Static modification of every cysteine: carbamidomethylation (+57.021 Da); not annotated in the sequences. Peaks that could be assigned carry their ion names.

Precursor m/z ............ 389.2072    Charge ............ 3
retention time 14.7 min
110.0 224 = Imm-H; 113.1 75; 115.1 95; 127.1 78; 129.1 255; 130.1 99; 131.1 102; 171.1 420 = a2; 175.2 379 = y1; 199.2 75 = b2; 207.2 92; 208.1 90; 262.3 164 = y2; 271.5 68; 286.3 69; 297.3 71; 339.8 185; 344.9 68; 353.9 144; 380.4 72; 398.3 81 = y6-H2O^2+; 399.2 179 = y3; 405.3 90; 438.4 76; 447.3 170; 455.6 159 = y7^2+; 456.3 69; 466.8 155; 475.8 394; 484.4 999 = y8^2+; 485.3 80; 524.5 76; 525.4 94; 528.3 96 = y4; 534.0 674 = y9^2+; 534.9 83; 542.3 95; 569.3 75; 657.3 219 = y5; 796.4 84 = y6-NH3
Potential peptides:
#1 VVGPREEHSR (0.99)
Mass error: -0.2 ppm
Share of listed intensity explained: 55%
Bonds covered: 8 of 9
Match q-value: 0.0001
From protein: Pre-B-cell leukemia transcription factor-interacting protein 1 (Pbxip1, Q3TVI8)
Residues: 710-719
Protein's organism: Mus musculus

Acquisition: The sample derives from Mus musculus. Protein digestion was performed with trypsin. Fragments were measured at unit resolution, so match them within 0.5 m/z.